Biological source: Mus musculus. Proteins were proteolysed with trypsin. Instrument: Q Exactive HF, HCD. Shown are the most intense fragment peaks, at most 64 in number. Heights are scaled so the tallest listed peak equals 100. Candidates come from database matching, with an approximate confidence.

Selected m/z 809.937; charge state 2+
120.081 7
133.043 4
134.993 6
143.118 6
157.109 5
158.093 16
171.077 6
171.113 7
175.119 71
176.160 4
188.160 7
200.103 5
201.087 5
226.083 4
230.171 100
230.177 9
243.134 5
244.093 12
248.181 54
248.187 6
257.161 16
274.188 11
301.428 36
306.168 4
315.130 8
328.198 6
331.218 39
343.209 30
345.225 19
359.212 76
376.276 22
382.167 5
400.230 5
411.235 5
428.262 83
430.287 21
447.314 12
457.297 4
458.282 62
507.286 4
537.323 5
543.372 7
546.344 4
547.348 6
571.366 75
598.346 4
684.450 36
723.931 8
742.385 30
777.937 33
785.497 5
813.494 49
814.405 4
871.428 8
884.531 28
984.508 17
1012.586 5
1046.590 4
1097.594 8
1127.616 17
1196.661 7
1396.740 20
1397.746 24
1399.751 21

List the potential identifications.
1. [+229.1629]-EVLLEAQDM[+15.9949]AVR - 99%

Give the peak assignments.
175.119: y1 +R; 274.188: y2 +V; 345.225: y3 +A; 359.212: b1 +[+229.1629]-E; 458.282: b2 +V; 571.366: b3 +L; 684.450: b4 +L; 813.494: b5 +E; 884.531: b6 +A; 1012.586: b7 +Q; 1127.616: b8 +D; 157.109: y1-H2O; 158.093: y1-NH3; 257.161: y2-NH3; 328.198: y3-NH3; 428.262: y4-CH4SO; 742.385: y7-CH4SO; 871.428: y8-CH4SO; 984.508: y9-CH4SO; 1097.594: y10-CH4SO; 1196.661: y11-CH4SO; 331.218: a1; 430.287: a2; 543.372: a3; 785.497: a5; 777.937: precursor-CH4SO++; 143.118: internal-AV-CO; 171.113: internal-AV; 200.103: internal-AQ; 201.087: internal-EA; 243.134: internal-LE; 244.093: internal-QD; 315.130: internal-AQD; 230.171: cleaved tag

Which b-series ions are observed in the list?
b1, b2, b3, b4, b5, b6, b7 and b8.

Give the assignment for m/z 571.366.
m/z 571.366 = b3; the first 3 residues (EVL), charge 1+.